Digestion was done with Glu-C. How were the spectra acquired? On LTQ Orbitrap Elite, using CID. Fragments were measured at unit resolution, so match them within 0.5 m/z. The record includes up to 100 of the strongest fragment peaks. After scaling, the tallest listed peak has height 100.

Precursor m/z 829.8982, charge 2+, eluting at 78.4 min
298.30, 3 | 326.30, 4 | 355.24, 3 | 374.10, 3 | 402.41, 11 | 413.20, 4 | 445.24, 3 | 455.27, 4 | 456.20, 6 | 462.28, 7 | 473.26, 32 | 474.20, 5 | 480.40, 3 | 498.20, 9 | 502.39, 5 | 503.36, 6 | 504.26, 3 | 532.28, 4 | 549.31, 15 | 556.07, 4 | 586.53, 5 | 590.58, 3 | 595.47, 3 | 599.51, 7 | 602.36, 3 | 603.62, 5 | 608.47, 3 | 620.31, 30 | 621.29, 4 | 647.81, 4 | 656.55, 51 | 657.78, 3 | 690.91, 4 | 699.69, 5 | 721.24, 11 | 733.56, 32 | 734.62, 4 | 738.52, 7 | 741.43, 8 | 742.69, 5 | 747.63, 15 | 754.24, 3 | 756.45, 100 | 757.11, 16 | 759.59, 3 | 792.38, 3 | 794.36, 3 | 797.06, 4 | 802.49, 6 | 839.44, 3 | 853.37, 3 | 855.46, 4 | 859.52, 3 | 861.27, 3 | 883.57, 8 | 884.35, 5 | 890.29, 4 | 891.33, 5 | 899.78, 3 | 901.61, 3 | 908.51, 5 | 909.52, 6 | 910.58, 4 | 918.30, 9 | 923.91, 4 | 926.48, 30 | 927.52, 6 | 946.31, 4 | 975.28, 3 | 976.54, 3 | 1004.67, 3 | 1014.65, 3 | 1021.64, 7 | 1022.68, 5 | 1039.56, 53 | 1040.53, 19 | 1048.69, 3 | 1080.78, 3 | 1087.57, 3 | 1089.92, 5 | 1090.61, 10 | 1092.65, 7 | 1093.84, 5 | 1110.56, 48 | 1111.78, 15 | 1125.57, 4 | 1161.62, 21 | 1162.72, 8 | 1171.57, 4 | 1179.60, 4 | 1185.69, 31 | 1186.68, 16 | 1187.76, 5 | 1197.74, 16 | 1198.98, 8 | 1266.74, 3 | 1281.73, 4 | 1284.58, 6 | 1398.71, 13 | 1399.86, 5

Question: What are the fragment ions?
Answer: y4 = 462.28, y5 +S = 549.31, y6 +A = 620.31, y7 +L = 733.56, y11 = 1161.62, b3 +VTP = 298.30, b5 +AE = 498.20, b7 +DQ = 741.43, b8 +N = 855.46, b9 +A = 926.48, b10 +L = 1039.56, b11 +A = 1110.56, b12 +S = 1197.74, b13 +S = 1284.58, b14 +N = 1398.71, y4-17 = 445.24, y5-17 = 532.28, y6-18 = 602.36, b5-18 = 480.40, b9-18 = 908.51, b9-17 = 909.52, b10-18 = 1021.64, b11-18 = 1092.65, b12-18 = 1179.60, b13-18 = 1266.74, y6 iso1 = 621.29, y7 iso1 = 734.62, b9-17 iso1 = 910.58, b9 iso1 = 927.52, b10 iso1 = 1040.53, b11-18 iso1 = 1093.84, y11 iso1 = 1162.72, b14 iso1 = 1399.86

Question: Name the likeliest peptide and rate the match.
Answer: VTPAEDQNALASSNIE (0.99)